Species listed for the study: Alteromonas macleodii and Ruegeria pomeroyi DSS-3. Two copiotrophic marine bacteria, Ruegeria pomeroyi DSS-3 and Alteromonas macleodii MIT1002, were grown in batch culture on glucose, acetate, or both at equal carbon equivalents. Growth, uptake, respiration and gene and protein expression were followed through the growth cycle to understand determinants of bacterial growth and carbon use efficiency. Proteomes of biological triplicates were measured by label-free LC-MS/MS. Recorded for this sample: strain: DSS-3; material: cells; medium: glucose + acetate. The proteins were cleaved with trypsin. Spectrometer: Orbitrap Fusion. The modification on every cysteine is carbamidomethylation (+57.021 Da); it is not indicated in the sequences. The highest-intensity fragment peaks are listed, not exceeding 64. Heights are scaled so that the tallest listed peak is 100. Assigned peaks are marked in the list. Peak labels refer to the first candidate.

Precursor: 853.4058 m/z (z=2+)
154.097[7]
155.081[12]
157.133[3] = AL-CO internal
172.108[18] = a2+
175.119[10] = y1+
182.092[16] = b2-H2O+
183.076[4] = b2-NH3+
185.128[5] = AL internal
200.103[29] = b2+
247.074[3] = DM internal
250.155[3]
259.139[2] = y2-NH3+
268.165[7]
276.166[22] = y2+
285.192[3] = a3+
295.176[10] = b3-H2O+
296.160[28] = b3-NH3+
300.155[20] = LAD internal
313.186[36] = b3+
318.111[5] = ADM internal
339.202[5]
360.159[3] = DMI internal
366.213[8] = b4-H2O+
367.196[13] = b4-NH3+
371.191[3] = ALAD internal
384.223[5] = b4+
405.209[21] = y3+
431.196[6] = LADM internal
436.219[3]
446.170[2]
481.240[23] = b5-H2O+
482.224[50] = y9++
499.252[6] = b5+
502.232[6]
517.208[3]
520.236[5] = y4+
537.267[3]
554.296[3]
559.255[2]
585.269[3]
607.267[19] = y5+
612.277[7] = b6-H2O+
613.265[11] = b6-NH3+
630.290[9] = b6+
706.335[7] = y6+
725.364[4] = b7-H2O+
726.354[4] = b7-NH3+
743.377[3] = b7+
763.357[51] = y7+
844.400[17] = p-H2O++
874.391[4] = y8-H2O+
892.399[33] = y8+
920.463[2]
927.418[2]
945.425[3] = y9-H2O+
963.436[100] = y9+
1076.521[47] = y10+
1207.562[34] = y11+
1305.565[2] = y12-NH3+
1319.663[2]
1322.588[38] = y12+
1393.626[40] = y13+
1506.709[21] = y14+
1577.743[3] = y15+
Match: QALADMIAEGVSDETR
Conf.: confident
Close rivals: none
Modified residues: none
Formula: C69H116N20O28S
Theoretical neutral mass: 1704.7989 Da
Precursor error: -1.1 ppm
Cleavages seen: 15 of 15
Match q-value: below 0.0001
From protein: NADH-quinone oxidoreductase (nuoG, Q5LPS5)
Position in protein: 424-439
Measured neutral mass: 1704.797 Da
Order taken from the database: none